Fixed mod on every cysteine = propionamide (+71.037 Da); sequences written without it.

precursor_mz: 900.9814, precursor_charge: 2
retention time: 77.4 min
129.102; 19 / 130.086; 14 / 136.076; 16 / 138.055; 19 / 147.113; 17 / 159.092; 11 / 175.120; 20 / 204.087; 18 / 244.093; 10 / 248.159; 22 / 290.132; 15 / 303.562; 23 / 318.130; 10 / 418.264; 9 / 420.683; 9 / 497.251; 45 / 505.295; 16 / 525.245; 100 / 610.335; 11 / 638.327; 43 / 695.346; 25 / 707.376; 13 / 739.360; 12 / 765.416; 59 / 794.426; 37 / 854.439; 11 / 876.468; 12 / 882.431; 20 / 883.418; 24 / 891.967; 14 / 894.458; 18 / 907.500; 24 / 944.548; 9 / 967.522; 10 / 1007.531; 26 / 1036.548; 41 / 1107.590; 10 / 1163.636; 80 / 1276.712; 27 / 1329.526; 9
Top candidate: [Gln->pyro-Glu]-QLYHLGVIEPYSGLTK (99%)
PTMs: cyclisation to pyroglutamate on the N-terminus; Molecular formula: C85H129N19O24; Theoretical neutral mass: 1799.9458 Da; Precursor mass error: +1.4 ppm; Bond coverage: 10 of 15; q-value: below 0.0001; Species: Bos taurus; Precursor neutral mass: 1799.948 Da; Residues whose order the peaks leave open: Q1-H4, P10-Y11, G13-L14
Assigned peaks: 129.102 -> y1-H2O; 130.086 -> y1-NH3; 136.076 -> immonium Y; 147.113 -> y1; 248.159 -> y2; 418.264 -> y4; 497.251 -> a4; 505.295 -> y5; 525.245 -> b4; 610.335 -> a5; 638.327 -> b5; 695.346 -> b6; 765.416 -> y7; 794.426 -> b7; 891.967 -> p-H2O++; 894.458 -> y8; 907.500 -> b8; 1007.531 -> y9; 1036.548 -> b9; 1163.636 -> y11; 1276.712 -> y12

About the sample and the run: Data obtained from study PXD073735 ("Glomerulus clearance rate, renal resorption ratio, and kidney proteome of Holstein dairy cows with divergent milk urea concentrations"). The sample comes from Bos taurus. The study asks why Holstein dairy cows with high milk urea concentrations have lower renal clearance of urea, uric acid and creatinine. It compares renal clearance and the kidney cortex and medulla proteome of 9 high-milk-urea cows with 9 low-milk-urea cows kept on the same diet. Experimental condition: strain: German Holstein; material: kidney cortex and medulla; medium: total mixed ration, 15% crude protein. Peptides were produced with trypsin as the protease. Spectra were acquired on Q Exactive HF.